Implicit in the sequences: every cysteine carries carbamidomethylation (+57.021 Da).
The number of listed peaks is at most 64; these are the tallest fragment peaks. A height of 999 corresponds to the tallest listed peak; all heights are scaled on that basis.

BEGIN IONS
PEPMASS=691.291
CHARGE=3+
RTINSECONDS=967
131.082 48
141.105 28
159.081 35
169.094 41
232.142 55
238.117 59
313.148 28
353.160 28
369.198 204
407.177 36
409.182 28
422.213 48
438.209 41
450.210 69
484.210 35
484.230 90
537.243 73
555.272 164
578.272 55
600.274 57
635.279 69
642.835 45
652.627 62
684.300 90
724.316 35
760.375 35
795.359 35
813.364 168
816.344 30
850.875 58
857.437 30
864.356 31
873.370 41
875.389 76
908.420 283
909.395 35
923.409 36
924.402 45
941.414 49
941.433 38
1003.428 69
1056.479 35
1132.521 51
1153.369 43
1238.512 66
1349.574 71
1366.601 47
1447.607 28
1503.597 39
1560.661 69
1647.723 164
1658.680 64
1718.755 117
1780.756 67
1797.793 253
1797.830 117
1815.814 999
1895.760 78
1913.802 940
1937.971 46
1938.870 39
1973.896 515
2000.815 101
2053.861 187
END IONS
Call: ASPASGHQLS[Phospho]DQEEADHGR
Conf.: medium, 70%
Runners-up: ASPAS[Phospho]GHQLSDQEEADHGR (very low, 20%)
From protein: Tight junction protein 3 (Tjp3, D3Z8G7) | Observed mass: 2070.851 Da
Peak annotations for the first candidate:
1815.814  y17-H3PO4
1913.802  y17
908.420  y17-H3PO4²⁺
369.198  y3
813.364  y7
1647.723  y15-H3PO4
555.272  y5
1718.755  y16-H3PO4
2000.815  y18
684.300  y6
484.230  y4
1895.760  y17-H2O
537.243  y5-H2O
450.210  int. PASGH
1560.661  y14-H3PO4
1658.680  y14
238.117  b3-H2O
232.142  y2
578.272  int. PASGHQ
941.414  y8
131.082  a2
1366.601  y12-H3PO4
924.402  y8-NH3
873.370  y15²⁺
407.177  y7²⁺
923.409  y8-H2O
795.359  y7-H2O
864.356  y15-H2O²⁺
353.160  int. ASGH

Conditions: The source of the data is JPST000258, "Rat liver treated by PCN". Taxon: Rattus rattus. Sample conditions: material: liver. Digestion enzyme: trypsin. Mass spectrometer: TripleTOF 5600.